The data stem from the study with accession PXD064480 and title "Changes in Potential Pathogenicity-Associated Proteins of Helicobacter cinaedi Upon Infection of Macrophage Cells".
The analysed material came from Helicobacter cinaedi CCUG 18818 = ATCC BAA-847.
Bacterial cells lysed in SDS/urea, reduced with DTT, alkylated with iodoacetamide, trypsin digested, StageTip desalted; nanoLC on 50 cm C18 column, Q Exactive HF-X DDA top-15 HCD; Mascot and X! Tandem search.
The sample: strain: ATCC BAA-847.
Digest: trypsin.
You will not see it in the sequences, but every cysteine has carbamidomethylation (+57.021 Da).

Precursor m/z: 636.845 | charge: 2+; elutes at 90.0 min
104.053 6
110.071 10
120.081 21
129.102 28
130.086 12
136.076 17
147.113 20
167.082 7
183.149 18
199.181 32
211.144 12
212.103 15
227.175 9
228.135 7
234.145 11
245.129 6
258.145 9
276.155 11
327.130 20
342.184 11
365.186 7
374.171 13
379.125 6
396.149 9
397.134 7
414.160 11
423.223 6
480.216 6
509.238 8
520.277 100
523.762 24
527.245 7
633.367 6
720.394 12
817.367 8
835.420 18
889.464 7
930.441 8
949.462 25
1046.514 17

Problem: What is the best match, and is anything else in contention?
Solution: LLPNDSIPFEK (confidence 99%)

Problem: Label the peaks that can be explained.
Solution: 120.081 [imm(F)] | 129.102 [y1-H2O] | 130.086 [y1-NH3] | 147.113 [y1] | 183.149 [internal LP-CO] | 199.181 [a2] | 211.144 [internal LP] | 212.103 [internal PN] | 227.175 [b2] | 245.129 [internal PF] | 258.145 [y2-H2O] | 276.155 [y2] | 327.130 [internal PND] | 374.171 [internal PFE] | 414.160 [internal PNDS] | 423.223 [y3] | 520.277 [y4] | 523.762 [y9++] | 527.245 [internal PNDSI] | 633.367 [y5] | 720.394 [y6] | 835.420 [y7] | 949.462 [y8] | 1046.514 [y9]

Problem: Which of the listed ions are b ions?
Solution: b2.

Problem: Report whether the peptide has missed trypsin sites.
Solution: None present.

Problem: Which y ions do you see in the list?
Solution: y1, y2, y3, y4, y5, y6, y7, y8 and y9.